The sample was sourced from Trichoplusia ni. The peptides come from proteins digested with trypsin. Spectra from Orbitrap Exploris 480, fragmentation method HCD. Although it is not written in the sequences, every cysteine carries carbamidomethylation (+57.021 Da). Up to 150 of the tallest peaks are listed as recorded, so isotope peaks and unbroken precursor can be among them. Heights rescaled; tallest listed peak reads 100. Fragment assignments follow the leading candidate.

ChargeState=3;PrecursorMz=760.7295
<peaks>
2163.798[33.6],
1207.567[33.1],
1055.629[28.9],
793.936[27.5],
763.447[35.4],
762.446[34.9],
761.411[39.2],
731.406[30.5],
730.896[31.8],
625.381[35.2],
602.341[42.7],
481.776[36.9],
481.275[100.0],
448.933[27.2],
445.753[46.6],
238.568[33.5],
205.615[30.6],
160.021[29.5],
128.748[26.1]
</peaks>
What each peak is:
b5	625.381
b6	762.446
b7++	445.753
b8++	481.275
b10++	602.341
b12++	730.896
b8++ isotope	481.776
Interpretation: RLLNQHQALEQELASWESK
Conf.: very likely, 90%
Alternatives: none found
Modifications: none | Chemical formula: C99H158N30O32 | Precursor error: +0.4 ppm | Share of listed intensity explained: 47% | Cleavages seen: 6 of 18 | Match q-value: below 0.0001 | Neutral mass: 2279.167 Da | Residues the ladder does not order: R1-Q5, L9-E10, Q11-E12, L13-K19